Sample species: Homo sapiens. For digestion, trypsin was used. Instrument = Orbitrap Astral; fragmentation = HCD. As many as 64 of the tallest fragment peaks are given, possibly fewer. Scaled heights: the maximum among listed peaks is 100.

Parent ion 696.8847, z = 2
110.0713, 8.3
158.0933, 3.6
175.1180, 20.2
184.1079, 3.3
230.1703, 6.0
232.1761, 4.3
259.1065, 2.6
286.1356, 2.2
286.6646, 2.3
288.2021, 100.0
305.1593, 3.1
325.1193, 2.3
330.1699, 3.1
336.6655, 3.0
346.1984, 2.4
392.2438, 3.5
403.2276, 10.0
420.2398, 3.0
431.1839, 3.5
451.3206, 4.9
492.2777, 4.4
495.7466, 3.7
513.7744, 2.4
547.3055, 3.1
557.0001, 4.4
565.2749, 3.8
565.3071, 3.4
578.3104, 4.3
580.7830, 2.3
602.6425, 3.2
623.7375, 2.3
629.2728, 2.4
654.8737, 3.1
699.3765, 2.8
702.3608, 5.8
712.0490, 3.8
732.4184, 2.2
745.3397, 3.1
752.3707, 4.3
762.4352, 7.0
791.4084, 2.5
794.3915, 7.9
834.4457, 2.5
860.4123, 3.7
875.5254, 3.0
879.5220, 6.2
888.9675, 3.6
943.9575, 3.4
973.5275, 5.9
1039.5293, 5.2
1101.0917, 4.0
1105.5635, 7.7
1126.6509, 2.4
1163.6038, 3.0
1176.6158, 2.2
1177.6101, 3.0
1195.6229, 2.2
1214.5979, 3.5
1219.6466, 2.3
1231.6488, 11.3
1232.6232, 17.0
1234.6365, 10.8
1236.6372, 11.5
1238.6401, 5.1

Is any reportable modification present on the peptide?
Yes. What should be reported: a TMTpro tag on the N-terminus.

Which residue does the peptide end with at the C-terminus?
R, arginine.

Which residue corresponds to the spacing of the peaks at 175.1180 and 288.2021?
They sit 113.0841 apart, and that matches leucine or isoleucine (L/I) (residue mass 113.0841).

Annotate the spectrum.
  175.1180 y1
  288.2021 y2
  403.2276 y3
  392.2438 b1
  578.3104 b3
  762.4352 b5
  1105.5635 b8
  158.0933 y1-17

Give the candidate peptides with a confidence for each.
(tmtpro)-SGEIAIDDIR 0.99

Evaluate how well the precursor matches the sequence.
The deviation from the calculated m/z of 696.8863 is -2.3 ppm.

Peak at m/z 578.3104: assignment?
The peak at m/z 578.3104 is assigned to b3, which represents the first 3 residues (SGE), charge 1+.

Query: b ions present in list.
b1, b3, b5 and b8.